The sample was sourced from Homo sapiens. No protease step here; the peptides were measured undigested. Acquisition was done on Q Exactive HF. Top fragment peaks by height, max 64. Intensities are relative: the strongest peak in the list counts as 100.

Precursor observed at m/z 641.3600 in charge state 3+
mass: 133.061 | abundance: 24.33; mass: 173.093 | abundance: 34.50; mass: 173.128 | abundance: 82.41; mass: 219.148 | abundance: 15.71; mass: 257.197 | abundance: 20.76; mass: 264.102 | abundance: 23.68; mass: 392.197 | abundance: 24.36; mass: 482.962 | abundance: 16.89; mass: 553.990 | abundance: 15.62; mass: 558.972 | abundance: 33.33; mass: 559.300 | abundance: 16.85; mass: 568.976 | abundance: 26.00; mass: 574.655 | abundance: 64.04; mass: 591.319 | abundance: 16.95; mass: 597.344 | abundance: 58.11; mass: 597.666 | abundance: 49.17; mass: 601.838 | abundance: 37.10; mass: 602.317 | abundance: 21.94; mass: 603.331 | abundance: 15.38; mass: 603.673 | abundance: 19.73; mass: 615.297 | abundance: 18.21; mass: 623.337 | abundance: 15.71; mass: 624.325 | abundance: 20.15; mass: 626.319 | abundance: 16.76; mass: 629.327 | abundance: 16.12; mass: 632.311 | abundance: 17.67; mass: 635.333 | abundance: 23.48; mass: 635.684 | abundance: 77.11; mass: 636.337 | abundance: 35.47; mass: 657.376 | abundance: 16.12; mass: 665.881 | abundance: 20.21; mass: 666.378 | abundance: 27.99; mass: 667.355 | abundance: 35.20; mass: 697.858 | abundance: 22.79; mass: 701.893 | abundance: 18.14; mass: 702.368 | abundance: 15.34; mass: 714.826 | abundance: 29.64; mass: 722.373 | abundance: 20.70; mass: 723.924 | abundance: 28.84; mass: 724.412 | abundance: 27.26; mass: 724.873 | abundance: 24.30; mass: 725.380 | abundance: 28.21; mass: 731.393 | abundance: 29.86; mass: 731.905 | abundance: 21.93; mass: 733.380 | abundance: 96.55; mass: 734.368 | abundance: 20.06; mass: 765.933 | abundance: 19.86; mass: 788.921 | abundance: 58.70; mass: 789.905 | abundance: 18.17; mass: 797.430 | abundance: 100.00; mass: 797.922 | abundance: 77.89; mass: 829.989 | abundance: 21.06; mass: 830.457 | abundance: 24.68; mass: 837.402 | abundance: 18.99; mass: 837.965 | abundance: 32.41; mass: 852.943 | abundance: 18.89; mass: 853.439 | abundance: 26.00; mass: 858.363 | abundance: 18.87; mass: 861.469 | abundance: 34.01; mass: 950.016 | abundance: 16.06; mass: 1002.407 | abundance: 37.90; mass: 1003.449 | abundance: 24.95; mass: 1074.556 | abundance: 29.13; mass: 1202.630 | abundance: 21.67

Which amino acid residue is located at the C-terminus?
The residue is asparagine (N).

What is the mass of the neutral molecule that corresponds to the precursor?
Result 1921.058 Da; calc: (m/z − 1.00728) × 3.

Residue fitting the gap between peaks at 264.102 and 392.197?
The spacing comes out at 128.095. That corresponds to lysine (K), residue mass 128.095.

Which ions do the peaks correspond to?
797.430: y13++
733.380: y12++
173.128: a2
635.684: p-NH3+++
574.655: y14+++
788.921: y13-NH3++
861.469: y14++
725.380: y12-NH3++ isotope
392.197: y3
133.061: y1
724.873: y12-NH3++
264.102: y2
697.858: y11++
829.989: b14++
624.325: y10++
765.933: b13++
701.893: b12++
632.311: y5-NH3

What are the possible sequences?
SLKKAFSRQNIEKKMN
Confidence in the match: confident, 99%
Could also be: nothing close